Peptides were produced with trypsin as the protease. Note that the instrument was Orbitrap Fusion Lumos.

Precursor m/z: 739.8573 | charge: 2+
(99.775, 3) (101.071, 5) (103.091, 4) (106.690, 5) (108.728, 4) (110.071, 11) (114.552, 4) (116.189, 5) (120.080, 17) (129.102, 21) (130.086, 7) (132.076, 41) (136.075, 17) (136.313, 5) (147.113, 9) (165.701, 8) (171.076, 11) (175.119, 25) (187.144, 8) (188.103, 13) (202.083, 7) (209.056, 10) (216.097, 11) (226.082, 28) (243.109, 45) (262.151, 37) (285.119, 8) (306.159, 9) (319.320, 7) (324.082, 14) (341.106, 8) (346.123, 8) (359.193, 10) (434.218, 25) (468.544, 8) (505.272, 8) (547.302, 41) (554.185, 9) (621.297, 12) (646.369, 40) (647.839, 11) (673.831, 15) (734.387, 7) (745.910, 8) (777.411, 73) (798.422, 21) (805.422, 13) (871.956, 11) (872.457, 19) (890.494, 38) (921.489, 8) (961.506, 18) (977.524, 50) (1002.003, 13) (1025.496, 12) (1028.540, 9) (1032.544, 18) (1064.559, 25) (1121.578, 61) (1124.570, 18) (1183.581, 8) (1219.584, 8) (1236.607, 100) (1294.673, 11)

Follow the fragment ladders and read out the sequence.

The precursor has m/z 739.8573 and charge 2+, which gives a neutral mass of 1477.700 Da.

Series: y; read from: C-terminus; start: water plus a proton (19.018):
y1 175.119: +156.101 = R
y2 306.159: +131.040 = M
y3 434.218: +128.059 = Q
y4 547.302: +113.084 = L/I
y5 646.369: +99.067 = V
y6 777.411: +131.042 = M
y7 890.494: +113.083 = L/I
y8 977.524: +87.030 = S
y9 1064.559: +87.035 = S
y10 1121.578: +57.019 = G
y11 1236.607: +115.029 = D
Subtracting the last y ion from MH+: 242.10 = maybe N + Q; order not shown

Reading, N- to C-terminus: [242.10]DGSSLMVLQMR (unresolved stretches are given as masses). L = Leu or Ile.

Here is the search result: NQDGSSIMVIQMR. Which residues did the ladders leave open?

NQ accounts for the 242.10 gap (calc. 242.102).
The whole peptide comes to 1477.702 Da, against 1477.700 measured.

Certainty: 99%
Marked peaks: 101.071 -> Imm-Q | 175.119 -> y1 | 226.082 -> b2-NH3 | 243.109 -> b2 | 306.159 -> y2 | 341.106 -> b3-NH3 | 434.218 -> y3 | 547.302 -> y4 | 646.369 -> y5 | 673.831 -> y12-H2O++ | 777.411 -> y6 | 890.494 -> y7 | 977.524 -> y8 | 1064.559 -> y9 | 1121.578 -> y10 | 1219.584 -> y11-NH3 | 1236.607 -> y11